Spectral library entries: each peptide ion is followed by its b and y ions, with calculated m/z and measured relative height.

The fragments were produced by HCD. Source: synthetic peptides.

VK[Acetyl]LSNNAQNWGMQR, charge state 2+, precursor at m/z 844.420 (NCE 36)
• Mz 175.119 Int 23 y1
• Mz 270.181 Int 100 b2
• Mz 303.178 Int 18 y2
• Mz 383.265 Int 12 b3
• Mz 434.218 Int 5 y3
• Mz 491.239 Int 31 y4
• Mz 677.319 Int 18 y5
• Mz 791.362 Int 26 y6
• Mz 919.420 Int 23 y7
• Mz 990.457 Int 23 y8
• Mz 1104.500 Int 16 y9
• Mz 1218.543 Int 20 y10
• Mz 1305.575 Int 46 y11
• Mz 1418.659 Int 39 y12

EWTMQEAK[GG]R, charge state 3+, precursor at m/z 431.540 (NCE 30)
• Mz 175.119 Int 35 y1
• Mz 316.129 Int 10 b2
• Mz 373.201 Int 13 y5^2+
• Mz 417.177 Int 10 b3
• Mz 417.257 Int 25 y2
• Mz 438.721 Int 12 y6^2+
• Mz 488.294 Int 61 y3
• Mz 617.337 Int 100 y4
• Mz 745.395 Int 84 y5

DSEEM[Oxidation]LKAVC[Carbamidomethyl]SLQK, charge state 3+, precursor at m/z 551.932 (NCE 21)
• Mz 203.066 Int 22 b2
• Mz 318.163 Int 2 y5^2+
• Mz 367.697 Int 5 y6^2+
• Mz 425.187 Int 2 b7^2+
• Mz 467.263 Int 5 y8^2+
• Mz 475.287 Int 10 y4
• Mz 523.805 Int 8 y9^2+
• Mz 597.323 Int 12 y10^2+
• Mz 635.318 Int 25 y5
• Mz 661.844 Int 50 y11^2+
• Mz 726.365 Int 100 y12^2+
• Mz 734.387 Int 8 y6
• Mz 769.881 Int 8 y13^2+
• Mz 805.424 Int 8 y7
• Mz 920.403 Int 8 b8

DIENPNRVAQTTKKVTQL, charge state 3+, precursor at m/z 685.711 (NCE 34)
• Mz 132.102 Int 18 y1
• Mz 229.118 Int 100 b2
• Mz 260.160 Int 9 y2
• Mz 358.161 Int 32 b3
• Mz 361.208 Int 14 y3
• Mz 420.204 Int 9 b7^2+
• Mz 472.204 Int 5 b4
• Mz 588.372 Int 14 y5
• Mz 716.466 Int 5 y6
• Mz 792.465 Int 45 y14^2+
• Mz 798.429 Int 9 b14^2+
• Mz 817.514 Int 5 y7
• Mz 849.487 Int 23 y15^2+
• Mz 914.008 Int 23 y16^2+
• Mz 918.562 Int 5 y8
• Mz 1009.506 Int 9 b9

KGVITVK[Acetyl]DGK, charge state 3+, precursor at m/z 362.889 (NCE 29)
• Mz 147.113 Int 17 y1
• Mz 186.124 Int 10 b2
• Mz 204.134 Int 55 y2
• Mz 245.137 Int 7 y4^2+
• Mz 250.166 Int 2 b5^2+
• Mz 285.192 Int 30 b3
• Mz 294.671 Int 3 y5^2+
• Mz 319.161 Int 50 y3
• Mz 398.276 Int 48 b4
• Mz 489.267 Int 100 y4
• Mz 499.324 Int 31 b5
• Mz 588.335 Int 29 y5
• Mz 598.392 Int 4 b6
• Mz 689.383 Int 9 y6

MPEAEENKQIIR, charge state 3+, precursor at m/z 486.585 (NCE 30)
• Mz 175.119 Int 4 y1
• Mz 229.101 Int 3 b2
• Mz 288.203 Int 5 y2
• Mz 358.143 Int 3 b3
• Mz 386.245 Int 3 y6^2+
• Mz 429.180 Int 4 b4
• Mz 450.767 Int 2 y7^2+
• Mz 515.288 Int 5 y8^2+
• Mz 550.807 Int 25 y9^2+
• Mz 558.223 Int 4 b5
• Mz 615.328 Int 24 y10^2+
• Mz 657.441 Int 7 y5
• Mz 663.854 Int 100 y11^2+
• Mz 687.265 Int 5 b6
• Mz 771.484 Int 9 y6
• Mz 801.308 Int 2 b7
• Mz 900.526 Int 9 y7
• Mz 1029.569 Int 7 y8
• Mz 1100.606 Int 14 y9
• Mz 1229.648 Int 5 y10

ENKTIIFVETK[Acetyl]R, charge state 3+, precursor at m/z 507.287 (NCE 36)
• Mz 175.119 Int 33 y1
• Mz 244.093 Int 3 b2
• Mz 345.224 Int 8 y2
• Mz 372.188 Int 3 b3
• Mz 446.272 Int 50 y3
• Mz 473.235 Int 3 b4
• Mz 575.315 Int 100 y4
• Mz 586.320 Int 11 b5
• Mz 674.383 Int 65 y5
• Mz 699.404 Int 4 b6
• Mz 821.452 Int 43 y6
• Mz 846.472 Int 4 b7

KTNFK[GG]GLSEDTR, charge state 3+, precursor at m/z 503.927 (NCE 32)
• Mz 175.119 Int 6 y1
• Mz 230.150 Int 3 b2
• Mz 276.167 Int 85 y2
• Mz 304.138 Int 3 y5^2+
• Mz 344.193 Int 4 b3
• Mz 360.680 Int 1 y6^2+
• Mz 367.203 Int 4 b5^2+
• Mz 391.194 Int 18 y3
• Mz 395.714 Int 1 b6^2+
• Mz 452.256 Int 1 b7^2+
• Mz 491.261 Int 11 b4
• Mz 495.772 Int 1 b8^2+
• Mz 510.259 Int 5 y8^2+
• Mz 520.236 Int 21 y4
• Mz 583.794 Int 4 y9^2+
• Mz 607.268 Int 100 y5
• Mz 720.352 Int 13 y6
• Mz 733.399 Int 7 b5
• Mz 777.374 Int 47 y7
• Mz 790.421 Int 7 b6
• Mz 903.505 Int 2 b7
• Mz 1019.512 Int 2 y8

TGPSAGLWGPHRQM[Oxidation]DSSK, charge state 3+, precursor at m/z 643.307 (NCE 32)
• Mz 147.113 Int 12 y1
• Mz 159.076 Int 20 b2
• Mz 161.092 Int 1 y3^2+
• Mz 234.145 Int 5 y2
• Mz 256.129 Int 7 b3
• Mz 321.177 Int 22 y3
• Mz 343.161 Int 2 b4
• Mz 414.198 Int 5 b5
• Mz 436.204 Int 5 y4
• Mz 502.733 Int 1 y8^2+
• Mz 551.259 Int 10 y9^2+
• Mz 579.770 Int 24 y10^2+
• Mz 583.239 Int 2 y5
• Mz 672.809 Int 44 y11^2+
• Mz 729.351 Int 15 y12^2+
• Mz 757.862 Int 82 y13^2+
• Mz 770.383 Int 2 b8
• Mz 793.381 Int 67 y14^2+
• Mz 827.405 Int 2 b9
• Mz 836.897 Int 100 y15^2+
• Mz 867.399 Int 5 y7
• Mz 885.423 Int 32 y16^2+
• Mz 913.934 Int 12 y17^2+
• Mz 1004.458 Int 1 y8
• Mz 1101.511 Int 3 y9
• Mz 1158.532 Int 5 y10
• Mz 1344.611 Int 3 y11

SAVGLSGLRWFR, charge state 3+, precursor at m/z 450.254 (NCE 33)
• Mz 159.076 Int 15 b2
• Mz 175.119 Int 7 y1
• Mz 258.145 Int 2 b3
• Mz 417.740 Int 2 y6^2+
• Mz 461.256 Int 8 y7^2+
• Mz 508.267 Int 3 y3
• Mz 517.798 Int 9 y8^2+
• Mz 546.309 Int 100 y9^2+
• Mz 587.822 Int 1 b11^2+
• Mz 595.843 Int 71 y10^2+
• Mz 631.362 Int 6 y11^2+

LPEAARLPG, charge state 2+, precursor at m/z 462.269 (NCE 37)
• Mz 173.092 Int 15 y2
• Mz 211.144 Int 5 b2
• Mz 286.176 Int 2 y3
• Mz 319.685 Int 3 b6^2+
• Mz 340.187 Int 2 b3
• Mz 405.727 Int 35 y8^2+
• Mz 442.277 Int 3 y4
• Mz 513.314 Int 17 y5
• Mz 584.352 Int 83 y6
• Mz 638.362 Int 6 b6
• Mz 713.394 Int 100 y7
• Mz 810.447 Int 30 y8

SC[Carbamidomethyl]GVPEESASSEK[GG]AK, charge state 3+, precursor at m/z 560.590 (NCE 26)
• Mz 147.113 Int 2 y1
• Mz 218.150 Int 3 y2
• Mz 248.070 Int 20 b2
• Mz 305.091 Int 13 b3
• Mz 338.685 Int 2 y5^2+
• Mz 382.201 Int 7 y6^2+
• Mz 404.160 Int 22 b4
• Mz 417.719 Int 4 y7^2+
• Mz 460.288 Int 5 y3
• Mz 461.235 Int 4 y8^2+
• Mz 501.213 Int 3 b5
• Mz 525.757 Int 1 y9^2+
• Mz 589.330 Int 8 y4
• Mz 638.804 Int 100 y11^2+
• Mz 676.362 Int 18 y5
• Mz 688.339 Int 4 y12^2+
• Mz 716.849 Int 19 y13^2+
• Mz 759.298 Int 8 b7
• Mz 763.394 Int 36 y6
• Mz 834.432 Int 10 y7
• Mz 846.330 Int 5 b8
• Mz 917.367 Int 3 b9
• Mz 921.464 Int 11 y8
• Mz 1050.506 Int 5 y9
• Mz 1179.549 Int 1 y10
• Mz 1276.602 Int 1 y11

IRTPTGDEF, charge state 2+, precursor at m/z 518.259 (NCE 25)
• Mz 166.086 Int 65 y1
• Mz 270.192 Int 11 b2
• Mz 285.174 Int 1 b5^2+
• Mz 295.129 Int 7 y2
• Mz 371.198 Int 12 b7^2+
• Mz 371.240 Int 5 b3
• Mz 410.156 Int 1 y3
• Mz 435.719 Int 20 b8^2+
• Mz 467.177 Int 2 y4
• Mz 568.225 Int 1 y5
• Mz 569.341 Int 19 b5
• Mz 626.362 Int 13 b6
• Mz 665.278 Int 5 y6
• Mz 741.389 Int 61 b7
• Mz 766.325 Int 8 y7
• Mz 870.432 Int 100 b8
• Mz 922.427 Int 3 y8

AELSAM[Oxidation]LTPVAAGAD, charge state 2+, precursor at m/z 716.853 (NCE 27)
• Mz 134.045 Int 32 y1
• Mz 201.087 Int 22 b2
• Mz 205.082 Int 54 y2
• Mz 262.103 Int 34 y3
• Mz 314.171 Int 13 b3
• Mz 333.140 Int 38 y4
• Mz 401.203 Int 6 b4
• Mz 404.178 Int 31 y5
• Mz 472.240 Int 5 b5
• Mz 600.299 Int 100 y7
• Mz 619.276 Int 21 b6
• Mz 701.346 Int 24 y8
• Mz 732.360 Int 21 b7
• Mz 833.407 Int 49 b8
• Mz 961.466 Int 6 y10
• Mz 1029.529 Int 35 b10
• Mz 1100.566 Int 31 b11
• Mz 1171.603 Int 12 b12
• Mz 1228.624 Int 11 b13